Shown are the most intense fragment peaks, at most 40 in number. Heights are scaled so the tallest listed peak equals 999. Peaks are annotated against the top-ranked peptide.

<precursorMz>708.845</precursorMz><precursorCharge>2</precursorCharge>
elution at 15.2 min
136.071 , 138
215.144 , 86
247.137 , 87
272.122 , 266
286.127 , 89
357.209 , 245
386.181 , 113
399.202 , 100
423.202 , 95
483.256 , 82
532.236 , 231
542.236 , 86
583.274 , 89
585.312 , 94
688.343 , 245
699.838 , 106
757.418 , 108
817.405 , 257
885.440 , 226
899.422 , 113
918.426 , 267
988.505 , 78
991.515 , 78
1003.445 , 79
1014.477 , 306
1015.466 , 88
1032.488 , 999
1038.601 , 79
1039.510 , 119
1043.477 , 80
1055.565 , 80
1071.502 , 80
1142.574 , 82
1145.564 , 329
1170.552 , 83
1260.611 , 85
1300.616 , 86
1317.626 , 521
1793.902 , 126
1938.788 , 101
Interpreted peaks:
247.137  y2+
532.236  y5+
688.343  y6+
817.405  y7+
918.426  y8+
1032.488  y9+
1145.564  y10+
1260.611  y11+
1317.626  y12+
272.122  b3+
885.440  b8+
1039.510  b10+
1170.552  b11+
1014.477  y9-H2O+
1015.466  y9-NH3+
1300.616  y12-NH3+
583.274  b6-NH3+
483.256  b9-NH3++
1142.574  a11+
699.838  prec-H2O++
399.202  internal-PGML
Candidate: VGDINTERPGMLD (confidence 99%)
Modifications: none
Molecular formula: C58H97N17O22S
Calculated monoisotopic mass: 1415.6715 Da
Cleavages seen: 10 of 12
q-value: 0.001
From protein: Acyl-CoA-binding protein (DBI, P07108)
Organism: Homo sapiens
Precursor neutral mass: 1415.675 Da
Order not shown by the fragments: P9-G10, L12-D13

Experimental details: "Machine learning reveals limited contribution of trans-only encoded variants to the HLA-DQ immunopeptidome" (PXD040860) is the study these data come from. Organism: Homo sapiens. Conditions of this sample: run type: fraction series; strain: IHW09093; material: HLA-homozygous B lymphoblastoid cells; medium: RPMI with 15% fetal bovine serum and sodium pyruvate; extract: HLA-DQ-bound peptides (SPVL3 antibody affinity eluate); fraction: RP-HPLC fraction 19. Enzyme field: none; sample not digested. Instrument used: TripleTOF 5600.